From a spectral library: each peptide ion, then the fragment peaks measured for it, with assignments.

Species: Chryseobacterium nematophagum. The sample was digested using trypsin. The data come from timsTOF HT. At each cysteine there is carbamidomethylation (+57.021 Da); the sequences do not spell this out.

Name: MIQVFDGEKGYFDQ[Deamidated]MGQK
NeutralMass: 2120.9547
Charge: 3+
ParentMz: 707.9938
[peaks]
m/z 217.136, Int. 6 = a2
m/z 332.190, Int. 3 = y3
m/z 373.187, Int. 9 = b3
m/z 373.194, Int. 6
m/z 463.231, Int. 5 = y4
m/z 472.217, Int. 4
m/z 472.261, Int. 3 = b4
m/z 575.256, Int. 4 = y5-17
m/z 590.057, Int. 4
m/z 592.280, Int. 9 = y5
m/z 604.306, Int. 3
m/z 615.849, Int. 3
m/z 622.294, Int. 3
m/z 626.625, Int. 6
m/z 636.324, Int. 4
m/z 685.300, Int. 6
m/z 693.358, Int. 4
m/z 705.313, Int. 4
m/z 735.406, Int. 3
m/z 752.326, Int. 15 = y13^2
m/z 785.409, Int. 3
m/z 825.881, Int. 3
m/z 844.389, Int. 5
m/z 854.361, Int. 4
m/z 854.374, Int. 4 = y7
m/z 876.382, Int. 7
m/z 876.399, Int. 11
m/z 876.419, Int. 4
m/z 897.343, Int. 5
m/z 927.515, Int. 3
m/z 930.919, Int. 9 = y16-17^2
m/z 941.415, Int. 3
m/z 947.004, Int. 3
m/z 1074.458, Int. 16 = y9
m/z 1095.462, Int. 3
m/z 1202.545, Int. 8 = y10
m/z 1242.516, Int. 3
m/z 1388.607, Int. 3
m/z 1388.618, Int. 30 = y12
m/z 1415.831, Int. 12
m/z 1430.799, Int. 3
m/z 1503.648, Int. 33 = y13
m/z 1632.669, Int. 3
m/z 1650.711, Int. 71 = y14
m/z 1664.859, Int. 3
m/z 1731.764, Int. 6 = y15-18
m/z 1737.872, Int. 3
m/z 1749.776, Int. 55 = y15
m/z 1773.947, Int. 4
m/z 1827.936, Int. 3
m/z 1859.816, Int. 67 = y16-18
m/z 1877.840, Int. 100 = y16
m/z 1879.856, Int. 22
m/z 1879.875, Int. 5
m/z 1989.920, Int. 26
m/z 1990.925, Int. 36 = y17
m/z 1990.984, Int. 6
m/z 2048.041, Int. 5
m/z 2073.966, Int. 4
m/z 2073.986, Int. 6
m/z 2104.953, Int. 6
m/z 2121.134, Int. 5
m/z 2122.013, Int. 3
m/z 2123.964, Int. 7
END
Certainty: probable, 95%

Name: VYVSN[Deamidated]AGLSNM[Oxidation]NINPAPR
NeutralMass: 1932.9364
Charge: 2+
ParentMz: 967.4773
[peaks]
m/z 263.139, Int. 7 = b2
m/z 272.167, Int. 5
m/z 272.175, Int. 4 = y2
m/z 362.207, Int. 3 = b3
m/z 373.176, Int. 10
m/z 385.170, Int. 3
m/z 440.260, Int. 16 = y4
m/z 440.274, Int. 3
m/z 537.239, Int. 3
m/z 544.277, Int. 3
m/z 546.258, Int. 5 = b5-18
m/z 554.307, Int. 38 = y5
m/z 564.262, Int. 4 = b5
m/z 585.271, Int. 3
m/z 606.324, Int. 4
m/z 617.299, Int. 7 = b6-18
m/z 635.307, Int. 9 = b6
m/z 636.328, Int. 3
m/z 642.343, Int. 3
m/z 657.310, Int. 3
m/z 716.324, Int. 7
m/z 717.309, Int. 9
m/z 777.420, Int. 4 = a8
m/z 778.361, Int. 4 = y15-17^2
m/z 781.439, Int. 5 = y7
m/z 787.399, Int. 3 = b8-18
m/z 804.429, Int. 5
m/z 805.403, Int. 4 = b8
m/z 805.416, Int. 6
m/z 827.399, Int. 8 = y16-18^2
m/z 847.386, Int. 3
m/z 874.430, Int. 5 = b9-18
m/z 892.447, Int. 4 = b9
m/z 892.465, Int. 3
m/z 928.469, Int. 5 = y8
m/z 934.452, Int. 4
m/z 946.101, Int. 4
m/z 978.510, Int. 3 = y9-64
m/z 1042.505, Int. 3 = y9
m/z 1129.527, Int. 18
m/z 1129.549, Int. 9 = y10
m/z 1130.545, Int. 12
m/z 1199.551, Int. 5
m/z 1215.580, Int. 3
m/z 1217.562, Int. 6
m/z 1243.625, Int. 3
m/z 1299.628, Int. 8
m/z 1299.644, Int. 4 = y12
m/z 1363.629, Int. 4 = b13-17
m/z 1371.698, Int. 3
m/z 1380.664, Int. 8 = b13
m/z 1494.717, Int. 4 = b14
m/z 1546.712, Int. 3
m/z 1572.731, Int. 5
m/z 1572.746, Int. 13 = y15
m/z 1654.790, Int. 7 = y16-17
m/z 1671.815, Int. 11 = y16
m/z 1868.974, Int. 4
m/z 1898.904, Int. 7
m/z 1915.930, Int. 19
m/z 1916.893, Int. 9
m/z 1931.944, Int. 100
m/z 1931.993, Int. 10
m/z 1934.882, Int. 13
END
Certainty: confident, 98%